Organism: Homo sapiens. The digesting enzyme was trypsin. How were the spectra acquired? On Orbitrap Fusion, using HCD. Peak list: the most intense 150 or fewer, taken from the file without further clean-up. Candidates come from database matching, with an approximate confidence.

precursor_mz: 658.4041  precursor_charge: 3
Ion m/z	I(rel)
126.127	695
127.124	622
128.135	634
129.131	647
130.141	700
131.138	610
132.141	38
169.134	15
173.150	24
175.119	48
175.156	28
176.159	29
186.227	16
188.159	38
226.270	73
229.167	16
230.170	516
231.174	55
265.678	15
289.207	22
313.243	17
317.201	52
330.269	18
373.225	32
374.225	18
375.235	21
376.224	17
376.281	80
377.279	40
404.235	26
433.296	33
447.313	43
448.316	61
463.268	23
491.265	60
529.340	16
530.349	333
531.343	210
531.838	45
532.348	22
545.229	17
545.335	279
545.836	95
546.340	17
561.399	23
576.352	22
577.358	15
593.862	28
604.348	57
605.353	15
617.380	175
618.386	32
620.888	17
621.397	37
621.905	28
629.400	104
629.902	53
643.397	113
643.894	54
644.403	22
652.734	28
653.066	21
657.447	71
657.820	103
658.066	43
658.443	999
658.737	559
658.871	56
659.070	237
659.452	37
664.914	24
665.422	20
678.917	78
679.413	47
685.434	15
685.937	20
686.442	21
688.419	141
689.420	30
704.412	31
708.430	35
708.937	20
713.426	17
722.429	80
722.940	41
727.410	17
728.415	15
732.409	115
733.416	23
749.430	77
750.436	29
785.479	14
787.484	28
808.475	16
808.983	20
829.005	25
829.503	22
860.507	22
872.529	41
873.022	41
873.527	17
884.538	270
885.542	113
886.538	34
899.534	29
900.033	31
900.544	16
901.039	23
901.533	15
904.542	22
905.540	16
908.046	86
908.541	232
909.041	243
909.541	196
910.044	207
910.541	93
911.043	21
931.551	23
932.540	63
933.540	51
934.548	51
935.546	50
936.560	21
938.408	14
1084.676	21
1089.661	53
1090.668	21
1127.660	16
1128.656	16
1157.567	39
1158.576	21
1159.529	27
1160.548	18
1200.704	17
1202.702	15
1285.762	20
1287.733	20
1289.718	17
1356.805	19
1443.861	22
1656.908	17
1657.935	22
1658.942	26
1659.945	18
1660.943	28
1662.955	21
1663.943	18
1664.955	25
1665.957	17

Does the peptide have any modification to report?
Yes, as follows: a TMT 6/10/11-plex tag on the N-terminus, a TMT 6/10/11-plex tag on K6 and a TMT 6/10/11-plex tag on K13.

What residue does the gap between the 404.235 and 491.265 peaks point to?
The spacing comes out at 87.030. That corresponds to serine (S), residue mass 87.032.

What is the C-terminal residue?
K, lysine.

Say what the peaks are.
tag reporter 126.127; tag reporter 127.124; tag reporter 128.135; tag reporter 129.131; tag reporter 130.141; tag reporter 131.138; tag reporter iso1 132.141; intact tag 230.170; intact tag iso1 231.174; y3^2+ 265.678; a1 289.207; b1 317.201; y1 376.281; b2 404.235; y2 433.296; a3 463.268; b3 491.265; y3 530.349; b6^2+ 545.335; b6^2+ iso1 545.836; b6^2+ iso2 546.340; a4 576.352; a4 iso1 577.358; b7^2+ 593.862; b4 604.348; b4 iso1 605.353; y4 617.380; y4 iso1 618.386; y8^2+ 621.397; b8^2+ 643.397; b8^2+ iso1 643.894; precursor-NH3^3+ 652.734; precursor-NH3^3+ iso1 653.066; b9^2+ 678.917; b9^2+ iso1 679.413; y9^2+ 685.434; y9^2+ iso1 685.937; internal SLQK[TMT6plex] 686.442; y5 688.419; y5 iso1 689.420; a5 704.412; b10-H2O^2+ 713.426; b10^2+ 722.429; b5 732.409; b5 iso1 733.416; y11^2+ 785.479; y6 787.484; y12^2+ 829.005; y12^2+ iso1 829.503; y7 884.538; y7 iso1 885.542; y7 iso2 886.538; b6 1089.661; b6 iso1 1090.668; b9 1356.805; b10 1443.861

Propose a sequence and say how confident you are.
[TMT6plex]-SSSLQK[TMT6plex]PVASPGK[TMT6plex] (secure)

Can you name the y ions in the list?
y1, y2, y3, y4, y5, y6, y7, y8, y9, y11 and y12.

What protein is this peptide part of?
Complex I intermediate-associated protein 30, mitochondrial (NDUFAF1, Q9Y375), residues 36 to 48.

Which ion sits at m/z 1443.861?
The peak at m/z 1443.861 is assigned to b10, which represents the first 10 residues (SSSLQKPVAS), charge 1+.